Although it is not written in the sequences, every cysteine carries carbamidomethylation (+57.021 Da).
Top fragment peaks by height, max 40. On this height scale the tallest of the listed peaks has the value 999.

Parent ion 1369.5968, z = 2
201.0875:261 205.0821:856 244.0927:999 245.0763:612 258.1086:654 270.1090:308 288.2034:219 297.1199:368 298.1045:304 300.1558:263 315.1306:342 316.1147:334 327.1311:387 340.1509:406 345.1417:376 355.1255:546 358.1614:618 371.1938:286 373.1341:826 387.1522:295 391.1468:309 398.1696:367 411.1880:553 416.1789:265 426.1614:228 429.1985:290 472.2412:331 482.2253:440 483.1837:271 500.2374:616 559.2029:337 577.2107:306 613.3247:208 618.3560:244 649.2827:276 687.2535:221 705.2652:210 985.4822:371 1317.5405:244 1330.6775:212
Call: EDLAALEKDFEEVGAESAEGAGEGEGE
Estimated probability: 0.90
Calculated monoisotopic mass: 2737.1726 Da; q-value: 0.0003; Residues whose order the peaks leave open: E1-D2, E7-D9, F10-E19, G20-A21, G22-E23, G24-E25, G26-E27
Fragment annotation:
internal-AE 201.0875
y2 205.0821
internal-GEG 244.0927
b2 245.0763
internal-GAE 258.1086
internal-DLA 300.1558
internal-EGAG 315.1306
y3-H2O 316.1147
b3-H2O 340.1509
internal-GAES 345.1417
b3 358.1614
internal-DLAA 371.1938
y4-H2O 373.1341
y4 391.1468
b4-H2O 411.1880
b4 429.1985
a5 472.2412
b5-H2O 482.2253
b5 500.2374
y6-H2O 559.2029
y6 577.2107
b6 613.3247
y8-H2O 687.2535
y8 705.2652
b9 985.4822

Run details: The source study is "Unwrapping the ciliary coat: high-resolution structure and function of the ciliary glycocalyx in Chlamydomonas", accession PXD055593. The analysed material came from Chlamydomonas reinhardtii. The protease here was trypsin. Precursors were fragmented using HCD; instrument: Q Exactive HF.